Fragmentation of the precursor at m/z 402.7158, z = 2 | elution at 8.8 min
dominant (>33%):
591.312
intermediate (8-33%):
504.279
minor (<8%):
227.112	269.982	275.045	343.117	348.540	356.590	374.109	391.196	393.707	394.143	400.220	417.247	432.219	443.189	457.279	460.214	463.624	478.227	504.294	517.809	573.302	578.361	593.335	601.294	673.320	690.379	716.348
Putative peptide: GGVSSREL
Match confidence: confident, 99%
Modified residues: none; Formula: C32H57N11O13; Calculated monoisotopic mass: 803.4137 Da; Error: +4.1 ppm; From protein: Menin (Men1, O88559); Residues the ladder does not order: R6-L8
Assignments: 393.707 -> parent-H2O++ | 400.220 -> y3-NH3 | 417.247 -> y3 | 460.214 -> SSRE internal | 504.279 -> y4 | 573.302 -> y5-H2O | 591.312 -> y5 | 690.379 -> y6

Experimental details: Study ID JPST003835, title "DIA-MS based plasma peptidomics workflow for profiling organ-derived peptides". The sample comes from Mus musculus. Conditions of this sample: material: plasma; extract: endogenous peptide extract. No protease digestion was performed before the peptides were measured. Which instrument? timsTOF HT.